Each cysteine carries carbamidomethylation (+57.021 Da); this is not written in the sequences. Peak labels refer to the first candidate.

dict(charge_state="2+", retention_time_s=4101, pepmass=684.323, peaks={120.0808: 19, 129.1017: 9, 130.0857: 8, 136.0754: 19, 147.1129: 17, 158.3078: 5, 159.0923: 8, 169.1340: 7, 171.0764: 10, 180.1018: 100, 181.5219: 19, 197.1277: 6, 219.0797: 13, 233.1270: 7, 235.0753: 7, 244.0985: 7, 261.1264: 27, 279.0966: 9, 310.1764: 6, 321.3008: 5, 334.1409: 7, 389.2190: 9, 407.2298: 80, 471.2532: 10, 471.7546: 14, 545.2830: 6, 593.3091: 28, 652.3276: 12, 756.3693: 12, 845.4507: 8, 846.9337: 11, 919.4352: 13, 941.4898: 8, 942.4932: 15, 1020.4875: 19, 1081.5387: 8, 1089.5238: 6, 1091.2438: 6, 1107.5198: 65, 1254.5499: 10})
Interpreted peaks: {"y1 +K": 147.1129, "y2 +Y": 310.1764, "y3 +P": 407.2298, "y4 +W": 593.3091, "y5 +Y": 756.3693, "y6 +Y": 919.4352, "y7 +T": 1020.4875, "y8 +S": 1107.5198, "y9 +M(ox)": 1254.5499, "b2 +LM(ox)": 261.1264, "y1-H2O": 129.1017, "y1-NH3": 130.0857, "y3-H2O": 389.2190, "b2-CH4SO": 197.1277, "int M(ox)S": 235.0753, "Imm-Y": 136.0754, "Imm-W": 159.0923}
Proposed sequence: LM(ox)STYYWPYK
Chance of being right: 99%
Next best: none close
Modifications: oxidation on M2
Calculated mass: 1366.6268 Da
Explained intensity: 52%
Bond coverage: 9 of 9

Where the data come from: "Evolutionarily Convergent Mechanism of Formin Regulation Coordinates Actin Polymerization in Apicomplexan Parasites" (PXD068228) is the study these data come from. The analysed material came from Toxoplasma gondii ME49. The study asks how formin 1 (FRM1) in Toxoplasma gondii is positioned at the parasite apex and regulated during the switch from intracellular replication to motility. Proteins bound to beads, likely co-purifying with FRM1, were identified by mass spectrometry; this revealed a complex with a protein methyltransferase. Recorded for this sample: strain: ME49; extract: in-gel tryptic digest. Peptides were produced with trypsin as the protease. Mass spectrometer: Orbitrap Eclipse.